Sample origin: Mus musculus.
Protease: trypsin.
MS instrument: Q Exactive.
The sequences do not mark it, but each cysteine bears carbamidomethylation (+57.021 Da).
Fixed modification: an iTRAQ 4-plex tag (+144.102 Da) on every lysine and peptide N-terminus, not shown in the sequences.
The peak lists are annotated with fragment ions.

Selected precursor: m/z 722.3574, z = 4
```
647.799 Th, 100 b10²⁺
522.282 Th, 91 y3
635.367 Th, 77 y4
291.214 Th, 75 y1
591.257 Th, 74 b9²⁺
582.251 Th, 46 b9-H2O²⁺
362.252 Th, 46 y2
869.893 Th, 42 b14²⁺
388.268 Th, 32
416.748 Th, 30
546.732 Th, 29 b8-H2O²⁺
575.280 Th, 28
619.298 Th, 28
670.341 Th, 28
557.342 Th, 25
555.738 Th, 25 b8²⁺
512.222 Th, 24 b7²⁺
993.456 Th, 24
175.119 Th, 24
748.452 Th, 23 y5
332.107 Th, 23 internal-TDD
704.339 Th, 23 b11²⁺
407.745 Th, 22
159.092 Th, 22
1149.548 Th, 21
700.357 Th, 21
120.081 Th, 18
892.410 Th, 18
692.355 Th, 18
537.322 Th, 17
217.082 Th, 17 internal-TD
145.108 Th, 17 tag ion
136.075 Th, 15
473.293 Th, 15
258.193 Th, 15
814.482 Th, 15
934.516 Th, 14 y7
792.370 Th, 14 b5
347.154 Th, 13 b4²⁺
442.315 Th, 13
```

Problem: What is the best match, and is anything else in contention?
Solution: NHCHVACSALITDDLTDAILCAK
Chance of being right: 99%

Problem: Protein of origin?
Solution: Lysozyme-like protein 1 (Lyzl1, Q9CPX3), residues 92 to 114.